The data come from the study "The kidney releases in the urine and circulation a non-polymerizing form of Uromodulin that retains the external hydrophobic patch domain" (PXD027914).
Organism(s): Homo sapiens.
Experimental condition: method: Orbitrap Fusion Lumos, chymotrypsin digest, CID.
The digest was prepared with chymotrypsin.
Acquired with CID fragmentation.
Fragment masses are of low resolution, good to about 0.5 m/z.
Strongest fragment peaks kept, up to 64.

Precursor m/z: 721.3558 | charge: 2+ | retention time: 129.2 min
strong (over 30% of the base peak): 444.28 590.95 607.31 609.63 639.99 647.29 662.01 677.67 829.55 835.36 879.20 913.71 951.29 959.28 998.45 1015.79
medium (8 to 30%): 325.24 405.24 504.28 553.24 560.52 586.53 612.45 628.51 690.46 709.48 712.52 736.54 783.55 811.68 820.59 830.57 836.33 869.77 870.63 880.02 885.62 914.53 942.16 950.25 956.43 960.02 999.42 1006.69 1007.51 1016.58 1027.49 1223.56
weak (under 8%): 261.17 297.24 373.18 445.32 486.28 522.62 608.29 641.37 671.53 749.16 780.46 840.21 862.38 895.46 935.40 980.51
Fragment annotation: 444.28 -> y5; 607.31 -> y6; 956.43 -> y9; 373.18 -> b3; 486.28 -> b4; 835.36 -> b7; 998.45 -> b8; 1223.56 -> b11; 980.51 -> b8-H2O; 712.52 -> prec-H2O++; 445.32 -> y5 M+1; 608.29 -> y6 M+1; 836.33 -> b7 M+1; 999.42 -> b8 M+1
Possible peptides:
1. VC(cam)LISDFYPGAVT: very likely, 90%
Modified residues: carbamidomethylation on C2
Precursor error: +0.8 ppm
Matched intensity: 20%
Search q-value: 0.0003
Measured neutral mass: 1440.697 Da
Stretches of unproven order: V1-L3, S5-F7, P9-A11, V12-T13